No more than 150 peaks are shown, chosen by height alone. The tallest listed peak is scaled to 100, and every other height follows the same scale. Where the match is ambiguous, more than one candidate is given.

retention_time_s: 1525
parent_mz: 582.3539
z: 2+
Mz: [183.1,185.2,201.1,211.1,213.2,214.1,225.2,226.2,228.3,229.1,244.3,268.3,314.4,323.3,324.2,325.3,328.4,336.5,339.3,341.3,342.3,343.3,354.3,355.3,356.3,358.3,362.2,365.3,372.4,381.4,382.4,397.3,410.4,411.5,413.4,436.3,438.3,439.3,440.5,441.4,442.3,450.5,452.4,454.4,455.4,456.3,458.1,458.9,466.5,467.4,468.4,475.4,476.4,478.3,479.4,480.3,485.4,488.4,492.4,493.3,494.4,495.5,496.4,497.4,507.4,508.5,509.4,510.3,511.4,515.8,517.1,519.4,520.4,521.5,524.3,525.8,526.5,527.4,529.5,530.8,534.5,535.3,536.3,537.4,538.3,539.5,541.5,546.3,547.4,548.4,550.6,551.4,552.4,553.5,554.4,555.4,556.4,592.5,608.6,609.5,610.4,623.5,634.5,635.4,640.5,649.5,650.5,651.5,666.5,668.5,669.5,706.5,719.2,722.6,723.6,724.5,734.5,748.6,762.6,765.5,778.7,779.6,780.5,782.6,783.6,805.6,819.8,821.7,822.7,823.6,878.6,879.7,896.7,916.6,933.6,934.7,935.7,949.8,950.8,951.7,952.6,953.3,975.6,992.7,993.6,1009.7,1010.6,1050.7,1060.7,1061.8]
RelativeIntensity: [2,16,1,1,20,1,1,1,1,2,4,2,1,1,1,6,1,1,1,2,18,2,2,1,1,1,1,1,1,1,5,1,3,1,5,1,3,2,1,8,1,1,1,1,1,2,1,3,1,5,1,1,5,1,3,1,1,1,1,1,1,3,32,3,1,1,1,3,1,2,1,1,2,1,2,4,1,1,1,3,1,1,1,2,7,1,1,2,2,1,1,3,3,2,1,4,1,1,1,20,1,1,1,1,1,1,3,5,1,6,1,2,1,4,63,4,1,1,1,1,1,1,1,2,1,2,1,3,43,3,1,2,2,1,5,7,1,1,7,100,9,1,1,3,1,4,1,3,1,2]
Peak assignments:
268.3,y2 +IK(+8.01)
382.4,y3 +N
496.4,y4 +N
609.5,y5 +L
723.6,y6 +N
822.7,y7 +V
951.7,y8 +E
476.4,y8^2
1050.7,y9 +V
213.2,b2 +LV
342.3,b3 +E
441.4,b4 +V
555.4,b5 +N
668.5,b6 +L
1009.7,b9 +NNI
479.4,y4-NH3
706.5,y6-NH3
933.6,y8-H2O
934.7,y8-NH3
538.3,b5-NH3
650.5,b6-H2O
651.5,b6-NH3
879.7,b8-NH3
992.7,b9-NH3
185.2,a2
413.4,a4
442.3,b4 M+1
480.3,y4-NH3 M+1
497.4,y4 M+1
539.5,b5-NH3 M+1
556.4,b5 M+1
610.4,y5 M+1
669.5,b6 M+1
724.5,y6 M+1
823.6,y7 M+1
935.7,y8-NH3 M+1
952.6,y8 M+1
993.6,b9-NH3 M+1
1010.6,b9 M+1
Peptide matches:
  LVEVNLNNIK(+8.01), probability 0.99
Mods: a heavy SILAC label on K10 | Theoretical neutral mass: 1162.6801 Da | Error: +11.3 ppm | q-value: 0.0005 | Source protein: Tropomodulin-3 (Tmod3, Q9JHJ0) | Protein positions: 200-209 | Organism: Mus musculus | Residues the ladder does not order: none

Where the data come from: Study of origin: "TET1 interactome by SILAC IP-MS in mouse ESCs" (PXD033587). The sample was taken from Mus musculus. The sample: material: embryonic stem cells; silac mix: empty vector IP (light) vs Tet1 FLAG IP (heavy). The protease here was trypsin. Instrument: LTQ Orbitrap Velos, CID. Expect fragment mass errors of up to 0.5 m/z.